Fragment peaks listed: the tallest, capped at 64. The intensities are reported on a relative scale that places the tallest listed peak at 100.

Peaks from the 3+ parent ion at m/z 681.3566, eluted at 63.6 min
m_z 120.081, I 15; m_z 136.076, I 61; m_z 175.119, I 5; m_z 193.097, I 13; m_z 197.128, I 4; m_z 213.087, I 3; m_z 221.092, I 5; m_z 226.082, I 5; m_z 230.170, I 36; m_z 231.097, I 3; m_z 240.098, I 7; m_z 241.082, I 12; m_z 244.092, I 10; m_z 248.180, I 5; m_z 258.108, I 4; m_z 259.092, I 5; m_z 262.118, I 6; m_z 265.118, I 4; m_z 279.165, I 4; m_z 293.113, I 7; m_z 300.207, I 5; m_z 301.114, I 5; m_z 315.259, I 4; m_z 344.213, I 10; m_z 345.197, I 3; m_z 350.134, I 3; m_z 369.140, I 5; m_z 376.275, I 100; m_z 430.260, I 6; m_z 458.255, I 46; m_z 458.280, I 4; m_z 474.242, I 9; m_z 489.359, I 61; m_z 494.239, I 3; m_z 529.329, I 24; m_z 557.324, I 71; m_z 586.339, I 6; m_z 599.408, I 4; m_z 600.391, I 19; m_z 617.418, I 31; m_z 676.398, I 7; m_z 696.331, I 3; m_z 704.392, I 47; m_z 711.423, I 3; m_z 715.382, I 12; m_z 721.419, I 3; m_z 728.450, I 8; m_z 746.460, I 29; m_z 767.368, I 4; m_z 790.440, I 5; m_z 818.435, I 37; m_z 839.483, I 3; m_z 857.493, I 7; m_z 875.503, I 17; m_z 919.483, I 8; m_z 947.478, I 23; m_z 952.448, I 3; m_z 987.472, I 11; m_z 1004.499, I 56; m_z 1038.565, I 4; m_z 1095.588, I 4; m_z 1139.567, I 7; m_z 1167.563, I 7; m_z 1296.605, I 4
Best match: (tmt)-NNVFNEGYEEQLK(tmt), 99%
Modifications: a TMT 6/10/11-plex tag on the N-terminus and a TMT 6/10/11-plex tag on K13 | Molecular formula: C85[13C]8H142N20[15N]2O29 | Theoretical neutral mass: 2041.0522 Da | Intensity explained: 90% | Cleavages seen: 12 of 12 | Stretches of unproven order: none
Peak identities: 120.081 Imm-F; 136.076 Imm-Y; 193.097 int. GY-CO; 221.092 int. GY; 226.082 int. NE-H2O; 230.170 tag ion; 231.097 int. EE-CO; 240.098 int. EQ-H2O; 241.082 int. EE-H2O; 244.092 int. NE; 258.108 int. EQ; 259.092 int. EE; 262.118 int. FN; 265.118 int. YE-CO; 293.113 int. YE; 301.114 int. NEG; 344.213 b1; 350.134 int. EGY; 376.275 y1; 430.260 a2; 458.255 b2; 489.359 y2; 529.329 a3; 557.324 b3; 599.408 y3-H2O; 600.391 y3-NH3; 617.418 y3; 676.398 a4; 704.392 b4; 728.450 y4-H2O; 746.460 y4; 790.440 a5; 818.435 b5; 857.493 y5-H2O; 875.503 y5; 919.483 a6; 947.478 b6; 987.472 b7-NH3; 1004.499 b7; 1038.565 y6; 1095.588 y7; 1139.567 a8; 1167.563 b8; 1296.605 b9

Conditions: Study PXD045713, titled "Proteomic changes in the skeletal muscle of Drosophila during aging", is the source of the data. Organism(s): Drosophila melanogaster. Sample conditions: run type: fraction series; strain: w1118; material: thorax (skeletal muscle), male; mixed conditions: age 1 week and 8 weeks; fraction: 9. Digestion protease: trypsin. Note that the data were acquired on Orbitrap Fusion with HCD fragmentation.